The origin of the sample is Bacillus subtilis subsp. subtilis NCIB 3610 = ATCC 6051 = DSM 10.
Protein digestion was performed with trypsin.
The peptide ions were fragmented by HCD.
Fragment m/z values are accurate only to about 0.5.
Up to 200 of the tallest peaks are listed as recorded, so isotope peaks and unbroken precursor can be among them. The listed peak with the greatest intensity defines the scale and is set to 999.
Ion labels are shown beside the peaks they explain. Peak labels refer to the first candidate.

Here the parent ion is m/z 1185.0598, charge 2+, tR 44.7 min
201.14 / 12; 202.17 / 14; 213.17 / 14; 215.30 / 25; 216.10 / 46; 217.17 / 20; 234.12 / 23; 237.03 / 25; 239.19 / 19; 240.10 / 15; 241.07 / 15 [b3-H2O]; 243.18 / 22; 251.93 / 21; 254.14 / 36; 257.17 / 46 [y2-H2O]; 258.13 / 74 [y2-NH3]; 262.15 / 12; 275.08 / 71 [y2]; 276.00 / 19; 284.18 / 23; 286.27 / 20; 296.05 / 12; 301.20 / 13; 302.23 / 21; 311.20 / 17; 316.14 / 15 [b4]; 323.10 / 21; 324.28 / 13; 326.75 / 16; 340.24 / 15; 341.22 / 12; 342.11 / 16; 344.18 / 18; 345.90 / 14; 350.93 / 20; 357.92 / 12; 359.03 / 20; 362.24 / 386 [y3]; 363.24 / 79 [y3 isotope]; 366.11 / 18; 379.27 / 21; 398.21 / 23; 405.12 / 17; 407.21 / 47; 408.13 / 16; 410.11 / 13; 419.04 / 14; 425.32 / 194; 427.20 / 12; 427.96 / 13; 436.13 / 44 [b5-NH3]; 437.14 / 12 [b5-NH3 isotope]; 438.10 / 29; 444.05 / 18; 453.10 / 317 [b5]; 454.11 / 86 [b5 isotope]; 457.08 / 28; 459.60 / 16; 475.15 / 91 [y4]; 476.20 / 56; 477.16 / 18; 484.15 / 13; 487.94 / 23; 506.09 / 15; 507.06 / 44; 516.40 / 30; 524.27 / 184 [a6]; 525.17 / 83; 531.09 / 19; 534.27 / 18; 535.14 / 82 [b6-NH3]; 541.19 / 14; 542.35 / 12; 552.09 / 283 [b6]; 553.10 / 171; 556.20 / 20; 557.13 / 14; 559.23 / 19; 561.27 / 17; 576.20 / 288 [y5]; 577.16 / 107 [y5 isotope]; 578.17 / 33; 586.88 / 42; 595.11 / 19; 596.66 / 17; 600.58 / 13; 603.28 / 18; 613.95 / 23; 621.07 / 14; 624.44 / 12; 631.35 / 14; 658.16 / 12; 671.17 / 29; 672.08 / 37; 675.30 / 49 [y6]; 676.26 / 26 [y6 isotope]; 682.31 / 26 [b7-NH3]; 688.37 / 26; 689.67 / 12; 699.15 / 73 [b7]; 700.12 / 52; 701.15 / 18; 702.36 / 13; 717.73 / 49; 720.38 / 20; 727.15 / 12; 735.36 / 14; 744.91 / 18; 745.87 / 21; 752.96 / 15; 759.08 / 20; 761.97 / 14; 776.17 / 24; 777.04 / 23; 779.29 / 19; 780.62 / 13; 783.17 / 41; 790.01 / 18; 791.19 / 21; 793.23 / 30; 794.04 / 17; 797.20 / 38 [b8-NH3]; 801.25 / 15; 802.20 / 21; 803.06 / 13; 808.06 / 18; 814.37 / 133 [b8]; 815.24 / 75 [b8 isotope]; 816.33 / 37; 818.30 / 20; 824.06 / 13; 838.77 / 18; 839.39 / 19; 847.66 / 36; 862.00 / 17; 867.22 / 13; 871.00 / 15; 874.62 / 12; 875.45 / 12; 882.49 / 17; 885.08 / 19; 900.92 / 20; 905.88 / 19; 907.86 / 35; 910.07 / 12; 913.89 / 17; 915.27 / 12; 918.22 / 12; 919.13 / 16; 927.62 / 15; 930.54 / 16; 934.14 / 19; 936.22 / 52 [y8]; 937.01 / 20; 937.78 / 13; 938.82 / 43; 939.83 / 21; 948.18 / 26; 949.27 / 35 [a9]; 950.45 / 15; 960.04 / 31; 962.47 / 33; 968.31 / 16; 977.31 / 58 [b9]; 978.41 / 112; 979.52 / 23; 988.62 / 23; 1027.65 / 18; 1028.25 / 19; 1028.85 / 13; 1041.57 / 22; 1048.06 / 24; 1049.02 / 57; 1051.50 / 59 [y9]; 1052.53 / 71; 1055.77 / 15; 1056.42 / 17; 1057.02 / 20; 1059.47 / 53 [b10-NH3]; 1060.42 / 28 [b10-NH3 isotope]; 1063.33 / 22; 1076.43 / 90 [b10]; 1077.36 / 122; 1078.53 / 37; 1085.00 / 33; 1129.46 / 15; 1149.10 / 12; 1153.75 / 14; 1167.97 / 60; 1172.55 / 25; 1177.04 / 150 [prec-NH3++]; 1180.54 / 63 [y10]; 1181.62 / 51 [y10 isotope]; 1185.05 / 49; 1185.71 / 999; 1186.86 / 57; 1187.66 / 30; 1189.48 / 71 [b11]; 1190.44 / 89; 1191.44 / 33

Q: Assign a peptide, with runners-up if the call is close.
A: NSGGHVFDYVLEDC[+57.0215]TVTISQK
Reliability: 0.99

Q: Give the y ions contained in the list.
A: y2, y3, y4, y5, y6, y8, y9 and y10.

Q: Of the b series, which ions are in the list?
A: b4, b5, b6, b7, b8, b9, b10 and b11.